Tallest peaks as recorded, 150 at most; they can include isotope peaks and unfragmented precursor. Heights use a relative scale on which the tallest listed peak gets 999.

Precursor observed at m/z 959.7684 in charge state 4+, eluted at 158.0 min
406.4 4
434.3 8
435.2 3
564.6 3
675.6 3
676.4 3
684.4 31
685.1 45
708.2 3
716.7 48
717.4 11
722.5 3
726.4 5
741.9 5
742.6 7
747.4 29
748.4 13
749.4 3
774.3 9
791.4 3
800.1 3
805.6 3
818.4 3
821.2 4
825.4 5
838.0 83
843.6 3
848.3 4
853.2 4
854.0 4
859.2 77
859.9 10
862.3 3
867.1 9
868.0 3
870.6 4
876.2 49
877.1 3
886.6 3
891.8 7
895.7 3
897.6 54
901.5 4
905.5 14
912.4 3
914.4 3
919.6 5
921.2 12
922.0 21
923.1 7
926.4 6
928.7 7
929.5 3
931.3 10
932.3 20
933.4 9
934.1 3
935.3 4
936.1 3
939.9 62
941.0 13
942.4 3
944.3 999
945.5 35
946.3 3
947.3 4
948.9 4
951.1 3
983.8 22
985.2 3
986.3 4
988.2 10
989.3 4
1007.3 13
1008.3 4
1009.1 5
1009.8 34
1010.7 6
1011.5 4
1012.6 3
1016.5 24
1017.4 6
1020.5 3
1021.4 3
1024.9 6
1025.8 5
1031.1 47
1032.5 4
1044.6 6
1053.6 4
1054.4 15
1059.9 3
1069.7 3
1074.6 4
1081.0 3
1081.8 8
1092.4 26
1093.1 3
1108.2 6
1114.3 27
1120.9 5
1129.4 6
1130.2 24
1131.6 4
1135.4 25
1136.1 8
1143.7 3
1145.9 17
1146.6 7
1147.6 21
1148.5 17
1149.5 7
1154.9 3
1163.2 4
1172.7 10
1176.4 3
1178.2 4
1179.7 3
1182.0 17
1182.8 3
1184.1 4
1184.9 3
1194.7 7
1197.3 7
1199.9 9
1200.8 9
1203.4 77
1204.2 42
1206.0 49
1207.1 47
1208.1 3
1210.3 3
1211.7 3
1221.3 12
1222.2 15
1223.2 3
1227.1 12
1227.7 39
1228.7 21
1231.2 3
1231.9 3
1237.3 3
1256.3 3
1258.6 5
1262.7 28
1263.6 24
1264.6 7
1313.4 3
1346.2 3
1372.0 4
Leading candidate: (tmt)-GFPTDATLDDIK(tmt)EWLEDK(tmt)GQVLNIQM(ox)R (confidence 0.98)
Chemical formula: C162[13C]12H278N39[15N]3O52S
Share of listed intensity explained: 12%
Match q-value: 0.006
Order not shown by the fragments: G1-D5, A6-D9, I11-L15, E16-D17, K18-R27
Fragment assignments:
y10 2+	716.7
y12 2+	838.0
b5	747.4
b9	1147.6
b10	1262.7
b17 2+	1203.4
b5 13C	748.4
b9 13C	1148.5
b10 13C	1263.6

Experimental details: Organism(s): Homo sapiens. Experimental condition: fraction: 5. enzyme=trypsin. Run on Orbitrap Fusion Lumos, fragmented with CID. MS2 resolution: low (0.5 m/z tolerance).